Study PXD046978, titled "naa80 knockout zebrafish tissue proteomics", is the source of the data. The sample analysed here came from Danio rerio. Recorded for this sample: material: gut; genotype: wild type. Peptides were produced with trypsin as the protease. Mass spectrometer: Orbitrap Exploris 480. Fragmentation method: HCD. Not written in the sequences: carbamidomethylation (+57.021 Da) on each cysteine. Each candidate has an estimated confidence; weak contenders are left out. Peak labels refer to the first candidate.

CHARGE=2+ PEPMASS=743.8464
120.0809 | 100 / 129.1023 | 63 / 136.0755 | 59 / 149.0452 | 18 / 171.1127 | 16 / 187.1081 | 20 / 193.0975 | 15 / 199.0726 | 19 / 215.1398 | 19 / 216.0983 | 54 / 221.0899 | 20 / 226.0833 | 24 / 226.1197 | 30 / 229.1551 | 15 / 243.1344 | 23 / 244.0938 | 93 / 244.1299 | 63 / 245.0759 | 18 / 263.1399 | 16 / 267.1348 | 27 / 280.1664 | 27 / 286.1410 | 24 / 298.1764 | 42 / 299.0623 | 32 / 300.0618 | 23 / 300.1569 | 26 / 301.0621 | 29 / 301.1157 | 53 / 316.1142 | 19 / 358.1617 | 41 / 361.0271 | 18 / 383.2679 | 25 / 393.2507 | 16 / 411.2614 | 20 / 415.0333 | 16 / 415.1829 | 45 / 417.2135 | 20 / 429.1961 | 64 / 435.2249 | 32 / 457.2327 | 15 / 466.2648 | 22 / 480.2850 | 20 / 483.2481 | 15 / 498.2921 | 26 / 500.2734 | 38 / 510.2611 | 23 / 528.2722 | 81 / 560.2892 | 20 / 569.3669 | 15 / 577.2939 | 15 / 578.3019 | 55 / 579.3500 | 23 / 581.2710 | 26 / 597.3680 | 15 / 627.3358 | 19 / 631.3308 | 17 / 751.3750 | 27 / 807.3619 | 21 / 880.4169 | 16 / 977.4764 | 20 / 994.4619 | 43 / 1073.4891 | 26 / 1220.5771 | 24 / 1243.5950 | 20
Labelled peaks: 267.1348: y2; 1073.4891: y9; 1243.5950: y11; 244.0938: b2; 301.1157: b3; 880.4169: b8; 994.4619: b9; 226.0833: b2-H2O; 216.0983: a2; 286.1410: GID internal; 300.1569: EGI internal; 415.1829: EGID internal; 120.0809: imm. F
Assignment: NEGIDLTHNPEFT
Conf.: 99%
Elemental formula: C64H95N17O24; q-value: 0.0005; Protein's organism: Danio rerio; Neutral mass: 1485.678 Da; Cleavage: one end was not made by the enzyme